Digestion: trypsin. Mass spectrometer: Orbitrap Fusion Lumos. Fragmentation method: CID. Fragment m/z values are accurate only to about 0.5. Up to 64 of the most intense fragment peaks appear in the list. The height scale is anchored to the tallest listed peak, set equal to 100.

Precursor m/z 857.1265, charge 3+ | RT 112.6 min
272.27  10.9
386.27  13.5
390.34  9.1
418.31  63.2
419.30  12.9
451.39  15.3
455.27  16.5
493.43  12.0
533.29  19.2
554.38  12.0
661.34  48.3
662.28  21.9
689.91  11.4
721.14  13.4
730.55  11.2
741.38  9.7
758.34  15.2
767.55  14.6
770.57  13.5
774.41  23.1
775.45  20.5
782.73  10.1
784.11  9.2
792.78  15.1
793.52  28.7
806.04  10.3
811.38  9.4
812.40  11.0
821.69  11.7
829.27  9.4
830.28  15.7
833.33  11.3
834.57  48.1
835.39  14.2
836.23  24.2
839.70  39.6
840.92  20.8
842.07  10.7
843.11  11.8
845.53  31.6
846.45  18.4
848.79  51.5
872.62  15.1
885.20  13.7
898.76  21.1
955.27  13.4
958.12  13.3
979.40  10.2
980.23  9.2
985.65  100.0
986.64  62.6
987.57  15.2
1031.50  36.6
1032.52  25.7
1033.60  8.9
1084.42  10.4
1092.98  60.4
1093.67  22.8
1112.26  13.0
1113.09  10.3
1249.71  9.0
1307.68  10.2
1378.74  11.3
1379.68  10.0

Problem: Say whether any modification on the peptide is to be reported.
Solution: Yes, the peptide is modified: a TMTpro tag on the N-terminus and oxidation on M18.

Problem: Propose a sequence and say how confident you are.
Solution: [TMTpro]-IPGSVNIPLDEVGEALQM[Oxidation]NPR
Probability: 99%

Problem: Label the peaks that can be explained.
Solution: 272.27: y2, 386.27: y3, 390.34: a1, 418.31: b1, 419.30: b1 iso1, 533.29: y4, 554.38: b3-H2O, 661.34: y5, 662.28: y5 iso1, 774.41: y6, 792.78: y14++, 845.53: y7, 846.45: y7 iso1, 872.62: b6, 898.76: b15++, 955.27: b16++, 985.65: b7, 986.64: b7 iso1, 1031.50: y9, 1032.52: y9 iso1, 1092.98: b18++

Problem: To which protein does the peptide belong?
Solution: Thiosulfate sulfurtransferase like domain containing 3 (Tstd3, A0ABK0LHM8), residues 74 to 94.